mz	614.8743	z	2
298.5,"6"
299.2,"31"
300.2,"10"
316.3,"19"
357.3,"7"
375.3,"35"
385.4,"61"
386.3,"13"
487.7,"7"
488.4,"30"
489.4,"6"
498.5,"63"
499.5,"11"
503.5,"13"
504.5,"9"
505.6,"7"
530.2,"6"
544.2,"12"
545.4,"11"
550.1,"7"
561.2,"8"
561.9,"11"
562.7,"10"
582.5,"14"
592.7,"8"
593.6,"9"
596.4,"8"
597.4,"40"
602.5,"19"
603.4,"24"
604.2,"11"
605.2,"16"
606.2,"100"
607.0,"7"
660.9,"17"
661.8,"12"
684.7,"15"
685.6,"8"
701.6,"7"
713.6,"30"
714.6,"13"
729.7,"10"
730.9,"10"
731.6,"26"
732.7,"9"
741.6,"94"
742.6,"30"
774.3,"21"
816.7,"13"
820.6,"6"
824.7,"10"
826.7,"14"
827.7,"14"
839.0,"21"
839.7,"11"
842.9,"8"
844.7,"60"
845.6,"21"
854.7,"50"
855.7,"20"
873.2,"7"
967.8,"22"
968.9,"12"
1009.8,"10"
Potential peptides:
#1 NFLLGSVIPLR: very high
Mods: none; Calculated monoisotopic mass: 1227.7339 Da; Share of listed intensity explained: 67%; Residues the ladder does not order: N1-F2, P9-R11
Matched peaks:
298.5,"6" [unassigned]
299.2,"31" [y5++]
300.2,"10" [unassigned]
316.3,"19" [unassigned]
357.3,"7" [b3-H2O]
375.3,"35" [b3]
385.4,"61" [y3]
386.3,"13" [y3 M+1]
487.7,"7" [unassigned]
488.4,"30" [b4]
489.4,"6" [b4 M+1]
498.5,"63" [y4]
499.5,"11" [y4 M+1]
503.5,"13" [unassigned]
504.5,"9" [unassigned]
505.6,"7" [unassigned]
530.2,"6" [unassigned]
544.2,"12" [unassigned]
545.4,"11" [unassigned]
550.1,"7" [unassigned]
561.2,"8" [unassigned]
561.9,"11" [unassigned]
562.7,"10" [unassigned]
582.5,"14" [unassigned]
592.7,"8" [unassigned]
593.6,"9" [unassigned]
596.4,"8" [unassigned]
597.4,"40" [y5]
602.5,"19" [unassigned]
603.4,"24" [unassigned]
604.2,"11" [unassigned]
605.2,"16" [unassigned]
606.2,"100" [prec-H2O++]
607.0,"7" [unassigned]
660.9,"17" [unassigned]
661.8,"12" [unassigned]
684.7,"15" [y6]
685.6,"8" [y6 M+1]
701.6,"7" [unassigned]
713.6,"30" [b7-H2O]
714.6,"13" [unassigned]
729.7,"10" [unassigned]
730.9,"10" [unassigned]
731.6,"26" [b7]
732.7,"9" [b7 M+1]
741.6,"94" [y7]
742.6,"30" [y7 M+1]
774.3,"21" [unassigned]
816.7,"13" [a8]
820.6,"6" [unassigned]
824.7,"10" [unassigned]
826.7,"14" [b8-H2O]
827.7,"14" [b8-NH3]
839.0,"21" [unassigned]
839.7,"11" [unassigned]
842.9,"8" [unassigned]
844.7,"60" [b8]
845.6,"21" [b8 M+1]
854.7,"50" [y8]
855.7,"20" [y8 M+1]
873.2,"7" [unassigned]
967.8,"22" [y9]
968.9,"12" [y9 M+1]
1009.8,"10" [unassigned]

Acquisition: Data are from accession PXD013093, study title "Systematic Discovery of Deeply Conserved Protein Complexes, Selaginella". Material from Selaginella moellendorffii was analysed. The sample was digested using trypsin. Acquisition instrument: Orbitrap Fusion Lumos. The fragment scans are low resolution (about ±0.5 m/z).